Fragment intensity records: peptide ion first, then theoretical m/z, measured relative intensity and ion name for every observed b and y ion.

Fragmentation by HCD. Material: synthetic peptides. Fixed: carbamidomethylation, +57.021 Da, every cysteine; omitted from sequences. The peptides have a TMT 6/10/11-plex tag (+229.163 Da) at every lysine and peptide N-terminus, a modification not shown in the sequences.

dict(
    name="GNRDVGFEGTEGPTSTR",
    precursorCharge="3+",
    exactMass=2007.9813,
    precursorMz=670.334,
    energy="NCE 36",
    ms2={175.1190: (45, "y1"), 276.1666: (8, "y2"), 279.1715: (10, "b3++"), 281.1532: (6, "y5++"), 287.1917: (2, "b1"), 336.6850: (62, "b4++"), 363.1987: (10, "y3"), 386.2192: (4, "b5++"), 401.2346: (5, "b2"), 414.7299: (11, "b6++"), 464.2463: (7, "y4"), 488.2641: (14, "b7++"), 552.7854: (45, "b8++"), 561.2991: (23, "y5"), 581.2961: (20, "b9++"), 618.3206: (100, "y6"), 631.8200: (22, "b10++"), 672.3627: (5, "b4"), 696.3412: (48, "b11++"), 724.8520: (63, "b12++"), 747.3632: (27, "y7"), 771.4311: (1, "b5"), 773.3784: (6, "b13++"), 823.9022: (15, "b14++"), 828.4525: (4, "b6"), 848.4108: (14, "y8"), 867.4182: (7, "b15++"), 905.4323: (69, "y9"), 917.9421: (17, "b16++"), 975.5209: (4, "b7"), 1034.4749: (24, "y10"), 1104.5636: (6, "b8"), 1161.5850: (3, "b9"), 1181.5433: (7, "y11"), 1238.5648: (18, "y12"), 1262.6327: (2, "b10"), 1337.6332: (17, "y13"), 1391.6753: (3, "b11"), 1448.6968: (4, "b12"), 1452.6602: (5, "y14")}
)

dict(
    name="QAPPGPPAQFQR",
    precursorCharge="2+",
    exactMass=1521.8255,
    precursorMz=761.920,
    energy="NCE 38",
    ms2={175.1190: (13, "y1"), 303.1775: (3, "y2"), 358.2288: (100, "b1"), 422.2272: (11, "y7++"), 429.2659: (70, "b2"), 450.2459: (3, "y3"), 499.2643: (7, "y9++"), 526.3187: (8, "b3"), 547.7907: (19, "y10++"), 578.3045: (2, "y4"), 649.3416: (1, "y5"), 680.3929: (16, "b5"), 746.3944: (5, "y6"), 843.4471: (8, "y7"), 900.4686: (8, "y8"), 945.5355: (2, "b8"), 997.5214: (16, "y9"), 1073.5941: (1, "b9"), 1094.5741: (41, "y10"), 1165.6113: (13, "y11")}
)

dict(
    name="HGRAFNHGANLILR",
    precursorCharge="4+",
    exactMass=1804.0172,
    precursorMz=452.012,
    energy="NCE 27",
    ms2={175.1190: (14, "y1"), 288.2030: (21, "y2"), 350.5245: (54, "b7+++"), 369.5317: (100, "b8+++"), 393.2107: (43, "b9+++"), 401.2871: (39, "y3"), 431.2250: (54, "b10+++"), 447.2694: (7, "y8++"), 456.7537: (89, "b6++"), 468.9197: (14, "b11+++"), 514.3712: (18, "y4"), 525.2831: (29, "b7++"), 553.7939: (11, "b8++"), 589.3124: (7, "b9++"), 628.4141: (32, "y5"), 646.3339: (21, "b10++"), 699.4512: (11, "y6"), 702.8760: (7, "b11++"), 756.4727: (14, "y7")}
)

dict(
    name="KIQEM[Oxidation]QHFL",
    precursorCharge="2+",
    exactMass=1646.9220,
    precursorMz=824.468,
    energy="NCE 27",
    ms2={279.1703: (2, "y2"), 416.2292: (15, "y3"), 479.3103: (1, "b4++"), 544.2878: (2, "y4"), 552.8280: (2, "b5++"), 587.4281: (6, "b1"), 616.8573: (11, "b6++"), 685.3868: (100, "b7++"), 691.3232: (4, "y5"), 700.5121: (3, "b2"), 758.9210: (97, "b8++"), 820.3658: (2, "y6"), 828.5707: (5, "b3"), 957.6133: (5, "b4"), 1061.5084: (2, "y8"), 1104.6487: (3, "b5"), 1232.7073: (6, "b6")}
)

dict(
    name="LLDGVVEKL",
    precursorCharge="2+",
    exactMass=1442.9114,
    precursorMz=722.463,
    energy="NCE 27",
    ms2={343.2543: (30, "b1"), 456.3383: (21, "b2"), 489.3598: (18, "y2"), 571.3653: (100, "b3"), 628.3867: (3, "b4"), 656.9156: (33, "b8++"), 717.4708: (14, "y4"), 727.4551: (15, "b5"), 816.5392: (3, "y5"), 826.5236: (8, "b6"), 873.5607: (70, "y6"), 955.5662: (11, "b7"), 988.5876: (14, "y7"), 1101.6716: (15, "y8")}
)

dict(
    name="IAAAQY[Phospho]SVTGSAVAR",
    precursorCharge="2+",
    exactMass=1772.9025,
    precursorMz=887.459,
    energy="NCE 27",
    ms2={175.1190: (9, "y1"), 246.1561: (6, "y2"), 343.2543: (35, "b1"), 345.2245: (4, "y3"), 414.2914: (20, "b2"), 485.3285: (21, "b3"), 503.2936: (3, "y5"), 556.3656: (17, "b4"), 560.3151: (7, "y6"), 661.3628: (5, "y7"), 684.4242: (7, "b5"), 847.4632: (100, "y9"), 927.4539: (4, "b6"), 1090.4929: (6, "y10"), 1113.5543: (5, "b8"), 1218.5514: (4, "y11"), 1289.5885: (15, "y12"), 1360.6256: (13, "y13"), 1431.6628: (15, "y14"), 1528.7610: (4, "b13")}
)

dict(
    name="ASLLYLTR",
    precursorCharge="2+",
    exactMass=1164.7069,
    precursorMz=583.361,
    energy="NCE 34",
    ms2={175.1190: (100, "y1"), 276.1666: (8, "y2"), 301.2073: (32, "b1"), 388.2393: (15, "b2"), 389.2507: (16, "y3"), 389.7447: (2, "y6++"), 501.3234: (32, "b3"), 614.4075: (88, "b4"), 665.3981: (10, "y5"), 777.4708: (76, "b5"), 778.4822: (31, "y6"), 865.5142: (25, "y7"), 890.5549: (29, "b6"), 991.6025: (14, "b7")}
)

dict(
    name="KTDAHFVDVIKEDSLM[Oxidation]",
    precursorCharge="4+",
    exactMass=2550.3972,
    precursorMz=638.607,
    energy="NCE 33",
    ms2={166.0532: (82, "y1"), 279.1373: (22, "y2"), 294.2177: (1, "b1++"), 337.8711: (13, "b5+++"), 366.1693: (5, "y3"), 386.8939: (20, "b6+++"), 402.2550: (31, "b3++"), 419.9167: (11, "b7+++"), 437.7736: (12, "b4++"), 458.2590: (100, "b8+++"), 491.2818: (16, "b9+++"), 506.3030: (79, "b5++"), 528.9765: (2, "b10+++"), 579.8372: (39, "b6++"), 629.3714: (21, "b7++"), 648.0625: (42, "b11+++"), 686.8849: (65, "b8++"), 691.0767: (17, "b12+++"), 729.4190: (54, "b13+++"), 736.4191: (24, "b9++"), 758.4297: (47, "b14+++"), 792.9611: (5, "b10++"), 796.1243: (11, "b15+++"), 803.5027: (8, "b3"), 874.5399: (4, "b4"), 967.4968: (9, "y6"), 1080.5808: (4, "y7"), 1294.6761: (2, "y9")}
)

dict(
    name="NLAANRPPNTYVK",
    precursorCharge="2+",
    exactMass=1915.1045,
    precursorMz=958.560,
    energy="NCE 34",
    ms2={344.2131: (16, "b1"), 376.2757: (50, "y1"), 457.2972: (16, "b2"), 475.3441: (14, "y2"), 528.3343: (14, "b3"), 599.3714: (11, "b4"), 638.4075: (9, "y3"), 713.4144: (7, "b5"), 721.3911: (9, "b11++"), 739.4551: (9, "y4"), 770.9253: (11, "b12++"), 786.9566: (5, "y12++"), 853.4981: (9, "y5"), 869.5154: (29, "b6"), 950.5508: (100, "y6"), 1047.6036: (53, "y7"), 1388.7848: (6, "y10"), 1459.8219: (12, "y11"), 1540.8434: (12, "b12")}
)

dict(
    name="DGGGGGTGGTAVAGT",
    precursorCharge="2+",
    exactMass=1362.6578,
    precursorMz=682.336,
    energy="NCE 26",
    ms2={120.0655: (7, "y1"), 177.0870: (7, "y2"), 248.1241: (11, "y3"), 347.1925: (11, "y4"), 516.2615: (4, "b4"), 573.2830: (7, "b5"), 630.3044: (7, "b6"), 731.3522: (21, "b7"), 788.3736: (11, "b8"), 845.3951: (11, "b9"), 946.4427: (25, "b10"), 1017.4799: (100, "b11"), 1116.5483: (75, "b12"), 1187.5854: (21, "b13")}
)

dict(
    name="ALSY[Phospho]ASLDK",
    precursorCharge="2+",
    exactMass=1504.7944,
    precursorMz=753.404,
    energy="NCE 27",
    ms2={301.2073: (32, "b1"), 376.2757: (100, "y1"), 414.2914: (38, "b2"), 491.3027: (17, "y2"), 501.3234: (9, "b3"), 604.3867: (8, "y3"), 691.4188: (14, "y4"), 762.4559: (11, "y5"), 815.3902: (7, "b5"), 902.4222: (6, "b6"), 1015.5063: (10, "b7"), 1092.5176: (21, "y7"), 1130.5332: (54, "b8"), 1205.6017: (16, "y8")}
)

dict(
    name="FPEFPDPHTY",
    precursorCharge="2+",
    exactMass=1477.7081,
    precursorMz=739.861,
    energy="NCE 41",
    ms2={182.0812: (5, "y1"), 283.1288: (6, "y2"), 377.2386: (100, "b1"), 420.1878: (18, "y3"), 474.2914: (6, "b2"), 517.2405: (11, "y4"), 603.3340: (80, "b3"), 729.3203: (1, "y6"), 750.4024: (49, "b4"), 847.4551: (3, "b5"), 962.4821: (55, "b6"), 1059.5349: (2, "b7")}
)

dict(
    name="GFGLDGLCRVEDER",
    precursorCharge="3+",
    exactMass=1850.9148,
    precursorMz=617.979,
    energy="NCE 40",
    ms2={175.1190: (37, "y1"), 287.1917: (7, "b1"), 304.1616: (100, "y2"), 419.1885: (4, "y3"), 434.2601: (6, "b2"), 491.2816: (17, "b3"), 548.2311: (4, "y4"), 567.2720: (15, "y9++"), 603.3185: (4, "b9++"), 604.3656: (9, "b4"), 647.2995: (7, "y5"), 717.3741: (5, "b11++"), 719.3926: (24, "b5"), 774.8875: (18, "b12++"), 776.4140: (17, "b6"), 839.4088: (2, "b13++"), 889.4981: (6, "b7"), 1049.5287: (1, "b8")}
)

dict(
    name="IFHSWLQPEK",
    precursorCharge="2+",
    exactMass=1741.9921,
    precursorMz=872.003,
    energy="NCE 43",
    ms2={343.2543: (77, "b1"), 376.2757: (60, "y1"), 490.3227: (56, "b2"), 505.3183: (10, "y2"), 602.3711: (100, "y3"), 627.3816: (35, "b3"), 714.4136: (34, "b4"), 730.4297: (5, "y4"), 843.5137: (8, "y5"), 900.4929: (13, "b5"), 1013.5770: (12, "b6"), 1141.6356: (7, "b7")}
)